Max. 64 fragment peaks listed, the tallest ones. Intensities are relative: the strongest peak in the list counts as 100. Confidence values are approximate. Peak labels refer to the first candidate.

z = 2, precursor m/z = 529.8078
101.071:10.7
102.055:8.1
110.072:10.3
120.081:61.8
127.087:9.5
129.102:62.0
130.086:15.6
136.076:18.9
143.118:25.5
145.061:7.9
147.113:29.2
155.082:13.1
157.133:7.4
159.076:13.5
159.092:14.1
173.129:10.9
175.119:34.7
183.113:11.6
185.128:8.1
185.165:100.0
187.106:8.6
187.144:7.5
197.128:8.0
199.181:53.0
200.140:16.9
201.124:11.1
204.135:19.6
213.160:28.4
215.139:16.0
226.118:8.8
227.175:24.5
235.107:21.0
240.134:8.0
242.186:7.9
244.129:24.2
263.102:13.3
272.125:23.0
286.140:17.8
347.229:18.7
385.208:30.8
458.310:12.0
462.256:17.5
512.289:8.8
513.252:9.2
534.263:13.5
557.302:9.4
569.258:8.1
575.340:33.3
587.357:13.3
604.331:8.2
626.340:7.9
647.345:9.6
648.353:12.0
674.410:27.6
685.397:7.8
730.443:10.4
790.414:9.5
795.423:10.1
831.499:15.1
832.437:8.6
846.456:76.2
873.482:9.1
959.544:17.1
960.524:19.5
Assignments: 147.113 y1 +K, 347.229 y3 +SI, 462.256 y4 +D, 575.340 y5 +L, 674.410 y6 +V, 846.456 y7 +D(cam), 959.544 y8 +L, 213.160 b2 +VL, 385.208 b3 +D(cam), 129.102 y1-18, 130.086 y1-17, 242.186 y2-18, 185.165 a2
Rank 1: VLD(cam)VLDSIK
Match confidence: fairly confident
Lower-ranked matches: nothing close
PTMs: carbamidomethylation on D3; Formula: C47H83N11O16; Calculated monoisotopic mass: 1057.6019 Da; Precursor error: -0.8 ppm; Matched intensity: 38%; Bonds covered: 7 of 8; Source protein: Carbonic anhydrase (CA2, F6YS25); Species: Equus caballus; Neutral mass: 1057.601 Da

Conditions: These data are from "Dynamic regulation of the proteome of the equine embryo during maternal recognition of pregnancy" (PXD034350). Biological source: Equus caballus. The peptides come from proteins digested with trypsin. Fragmentation by HCD; spectra measured on Q Exactive HF.